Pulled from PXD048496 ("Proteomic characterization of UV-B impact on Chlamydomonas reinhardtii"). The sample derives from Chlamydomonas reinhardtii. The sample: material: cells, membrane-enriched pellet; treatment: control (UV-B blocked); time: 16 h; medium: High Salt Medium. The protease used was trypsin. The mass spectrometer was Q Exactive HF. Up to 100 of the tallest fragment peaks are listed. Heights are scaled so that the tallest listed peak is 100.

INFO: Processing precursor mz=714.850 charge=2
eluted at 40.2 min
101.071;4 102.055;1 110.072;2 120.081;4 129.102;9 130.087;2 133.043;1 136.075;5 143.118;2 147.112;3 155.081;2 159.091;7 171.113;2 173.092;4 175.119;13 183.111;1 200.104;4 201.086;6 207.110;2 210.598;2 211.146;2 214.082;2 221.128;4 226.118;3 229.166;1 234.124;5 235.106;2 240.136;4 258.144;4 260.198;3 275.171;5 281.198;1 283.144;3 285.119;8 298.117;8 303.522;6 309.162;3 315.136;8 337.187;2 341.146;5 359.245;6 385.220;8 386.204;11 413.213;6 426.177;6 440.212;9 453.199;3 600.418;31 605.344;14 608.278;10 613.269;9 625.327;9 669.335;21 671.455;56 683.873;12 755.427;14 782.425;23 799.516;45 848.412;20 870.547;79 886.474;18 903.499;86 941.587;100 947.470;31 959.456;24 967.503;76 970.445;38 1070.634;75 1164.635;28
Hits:
* AENFGQIM[Oxidation]YAIR [0.99]
Calculated monoisotopic mass: 1427.6867 Da
Cleavages seen: 7 of 11
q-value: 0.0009
Protein match: PDZ domain-containing protein (CHLRE_01g031100v5, A0A2K3E6S5)
Residues: 129-140
Organism: Chlamydomonas reinhardtii
Fragment annotation: 903.50: y8-CH4SO, 967.50: y8, 782.43: y6, 669.34: y5, 605.34: y5-CH4SO, 175.12: y1, 315.14: b3, 359.25: y3, 201.09: b2, 136.08: Imm-Y, 120.08: Imm-F, 101.07: Imm-Q, 173.09: a2, 102.06: Imm-E